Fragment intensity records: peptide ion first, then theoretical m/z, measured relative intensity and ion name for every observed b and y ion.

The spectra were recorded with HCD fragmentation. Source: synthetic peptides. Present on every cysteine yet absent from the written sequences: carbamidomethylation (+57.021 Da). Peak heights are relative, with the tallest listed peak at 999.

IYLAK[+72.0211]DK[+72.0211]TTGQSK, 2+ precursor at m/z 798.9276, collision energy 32
<147.113, 833>(y1) <234.145, 442>(y2) <277.155, 999>(b2) <390.239, 351>(b3)
<419.225, 166>(y4) <461.276, 23>(b4) <520.273, 52>(y5) <539.295, 18>(b8 2+)
<568.793, 222>(y9 2+) <604.312, 57>(y10 2+) <621.320, 298>(y6) <821.436, 161>(y7)
<936.463, 388>(y8) <1136.579, 608>(y9) <1207.616, 316>(y10) <1320.701, 248>(y11)

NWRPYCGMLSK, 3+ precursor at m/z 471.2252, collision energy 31
<147.113, 926>(y1) <229.119, 52>(b3 2+) <234.145, 785>(y2) <239.638, 16>(y4 2+)
<347.229, 414>(y3) <439.192, 18>(b6 2+) <457.231, 97>(b3) <467.703, 14>(b7 2+)
<478.222, 171>(y8 2+) <478.269, 154>(y4) <533.223, 69>(b8 2+) <535.291, 518>(y5)
<556.273, 999>(y9 2+) <633.281, 5>(b10 2+) <649.313, 627>(y10 2+) <695.321, 253>(y6)
<717.347, 57>(b5) <858.385, 171>(y7) <934.399, 28>(b7) <955.438, 39>(y8)

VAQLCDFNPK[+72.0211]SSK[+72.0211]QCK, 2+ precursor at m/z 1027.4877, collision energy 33
<147.113, 67>(y1) <171.113, 262>(b2) <299.171, 999>(b3) <307.143, 64>(y2)
<412.255, 209>(b4) <1482.689, 77>(y11)

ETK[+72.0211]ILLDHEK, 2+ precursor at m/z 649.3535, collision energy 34
<147.113, 147>(y1) <231.098, 37>(b2) <276.155, 122>(y2) <431.214, 195>(b3)
<528.241, 308>(y4) <534.308, 73>(y8 2+) <544.298, 36>(b4) <584.832, 27>(y9 2+)
<641.325, 418>(y5) <754.409, 999>(y6) <867.493, 628>(y7) <1067.609, 159>(y8)

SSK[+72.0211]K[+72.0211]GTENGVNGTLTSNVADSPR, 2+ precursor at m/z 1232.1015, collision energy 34
<175.119, 143>(y1) <272.172, 293>(y2) <359.204, 999>(y3) <375.187, 298>(b3)
<474.231, 191>(y4) <545.268, 319>(y5) <758.379, 137>(y7) <845.411, 278>(y8)
<946.459, 119>(y9) <1059.543, 217>(y10) <1331.655, 195>(y13) <1487.745, 163>(y15)

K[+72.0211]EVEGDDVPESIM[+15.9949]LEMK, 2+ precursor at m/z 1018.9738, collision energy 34
<147.113, 125>(y1) <278.153, 121>(y2) <330.166, 999>(b2) <407.196, 76>(y3)
<429.234, 571>(b3) <520.280, 106>(y4) <558.277, 67>(b4) <667.315, 156>(y5)
<780.399, 55>(y6) <845.352, 77>(b7) <867.431, 55>(y7) <1093.527, 715>(y9)
<1192.595, 101>(y10) <1307.622, 70>(y11) <1479.671, 114>(y13) <1608.713, 84>(y14)
<1707.782, 55>(y15)

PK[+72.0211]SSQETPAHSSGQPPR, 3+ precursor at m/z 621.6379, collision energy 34
<175.119, 289>(y1) <298.176, 545>(b2) <369.224, 334>(y3) <385.208, 159>(b3)
<433.217, 424>(y8 2+) <517.262, 353>(y10 2+) <554.305, 222>(y5) <567.786, 228>(y11 2+)
<568.273, 140>(b10 2+) <641.337, 401>(y6) <728.369, 999>(y7) <783.369, 602>(y15 2+)
<830.389, 102>(b7) <865.427, 386>(y8) <936.465, 170>(y9) <1033.517, 986>(y10)

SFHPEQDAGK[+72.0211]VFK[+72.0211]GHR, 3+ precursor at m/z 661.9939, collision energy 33
<175.119, 258>(y1) <235.108, 50>(b2) <312.178, 68>(y2) <358.696, 157>(y5 2+)
<369.199, 435>(y3) <372.167, 348>(b3) <408.230, 45>(y6 2+) <508.288, 63>(y7 2+)
<569.315, 352>(y4) <572.317, 32>(y9 2+) <585.265, 61>(b10 2+) <598.262, 65>(b5)
<716.384, 999>(y5) <758.381, 72>(y12 2+) <806.908, 410>(y13 2+) <815.452, 663>(y6)
<841.348, 158>(b7) <875.437, 50>(y14 2+) <912.385, 94>(b8) <969.406, 212>(b9)
<1015.568, 95>(y7) <1072.590, 261>(y8) <1143.627, 60>(y9) <1169.522, 245>(b10)
<1258.654, 78>(y10) <1268.591, 57>(b11) <1386.712, 58>(y11)

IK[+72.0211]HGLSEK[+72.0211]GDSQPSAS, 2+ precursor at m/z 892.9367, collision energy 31
<177.087, 53>(y2) <264.119, 70>(y3) <314.207, 17>(b2) <361.172, 999>(y4)
<451.266, 56>(b3) <489.230, 9>(y5) <508.288, 44>(b4) <519.285, 26>(b8 2+)
<547.796, 26>(b9 2+) <576.262, 3>(y6) <605.309, 111>(b10 2+) <621.372, 79>(b5)
<648.825, 40>(b11 2+) <708.404, 39>(b6) <712.854, 30>(b12 2+) <748.311, 6>(y8)
<761.381, 9>(b13 2+) <804.897, 12>(b14 2+) <837.446, 79>(b7) <840.415, 8>(b15 2+)
<948.427, 17>(y9) <1037.563, 169>(b8) <1094.584, 19>(b9) <1209.611, 77>(b10)
<1296.643, 130>(b11) <1424.702, 353>(b12)

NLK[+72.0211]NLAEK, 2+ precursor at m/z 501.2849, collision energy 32
<147.113, 644>(y1) <228.134, 246>(b2) <276.155, 237>(y2) <347.193, 245>(y3)
<387.721, 10>(y6 2+) <428.250, 295>(b3) <444.263, 284>(y7 2+) <460.277, 193>(y4)
<542.293, 20>(b4) <574.320, 519>(y5) <655.377, 18>(b5) <726.414, 16>(b6)
<774.436, 999>(y6) <887.520, 161>(y7)

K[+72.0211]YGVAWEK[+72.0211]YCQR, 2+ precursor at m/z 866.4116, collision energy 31
<175.119, 999>(y1) <364.187, 344>(b2) <421.208, 505>(b3) <520.277, 113>(b4)
<591.314, 7>(b5) <684.822, 90>(y10 2+) <906.436, 40>(b7) <1212.547, 18>(y8)
<1368.636, 53>(y10) <1557.704, 86>(b11)

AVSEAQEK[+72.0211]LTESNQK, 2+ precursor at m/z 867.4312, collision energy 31
<147.113, 273>(y1) <171.113, 692>(b2) <258.145, 567>(b3) <275.171, 308>(y2)
<387.187, 205>(b4) <389.214, 188>(y3) <458.225, 196>(b5) <476.246, 643>(y4)
<565.290, 16>(b10 2+) <586.283, 70>(b6) <605.289, 288>(y5) <629.812, 185>(b11 2+)
<638.823, 15>(y10 2+) <673.328, 40>(b12 2+) <674.341, 23>(y11 2+) <706.337, 999>(y6)
<782.378, 53>(y13 2+) <819.421, 619>(y7) <915.442, 22>(b8) <1019.537, 483>(y8)
<1028.526, 11>(b9) <1148.579, 303>(y9) <1258.616, 51>(b11) <1276.638, 353>(y10)
<1347.675, 210>(y11) <1459.691, 7>(b13) <1476.718, 34>(y12) <1563.750, 95>(y13)

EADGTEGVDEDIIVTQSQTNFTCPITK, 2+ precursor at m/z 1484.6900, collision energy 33
<248.160, 159>(y2) <458.297, 999>(y4) <618.328, 320>(y5) <719.376, 420>(y6)
<866.444, 271>(y7) <980.487, 173>(y8) <1296.625, 248>(y11) <1424.684, 167>(y12)
<1525.732, 199>(y13) <1624.800, 261>(y14)

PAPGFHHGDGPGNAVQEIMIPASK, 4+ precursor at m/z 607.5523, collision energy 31
<147.113, 218>(y1) <169.097, 256>(b2) <201.621, 4>(y4 2+) <234.145, 121>(y2)
<305.182, 80>(y3) <306.140, 22>(b9 3+) <357.498, 6>(b11 3+) <372.682, 6>(b7 2+)
<401.193, 30>(b8 2+) <402.235, 999>(y4) <414.520, 227>(b13 3+) <438.199, 131>(b14 3+)
<444.747, 12>(y8 2+) <458.707, 9>(b9 2+) <470.240, 38>(b5) <487.217, 21>(b10 2+)
<508.776, 10>(y9 2+) <513.908, 10>(b16 3+) <515.319, 206>(y5) <535.744, 40>(b11 2+)
<558.310, 5>(y10 2+) <564.255, 215>(b12 2+) <594.617, 17>(b18 3+) <621.276, 576>(b13 2+)
<646.359, 326>(y6) <656.794, 729>(b14 2+) <702.346, 30>(y20 3+) <706.329, 176>(b15 2+)
<708.342, 10>(b21 3+) <721.353, 4>(y21 3+) <744.358, 15>(b7) <759.443, 190>(y7)
<761.032, 22>(b23 3+) <770.358, 91>(b16 2+) <801.379, 13>(b8) <834.879, 102>(b17 2+)
<842.422, 3>(y17 2+) <888.486, 140>(y8) <891.421, 17>(b18 2+) <916.406, 15>(b9)
<973.427, 10>(b10) <1016.544, 156>(y9) <1070.480, 6>(b11) <1097.529, 6>(b22 2+)
<1115.613, 14>(y10) <1127.502, 32>(b12) <1186.650, 3>(y11) <1241.545, 5>(b13)
<1312.582, 12>(b14) <1411.650, 12>(b15)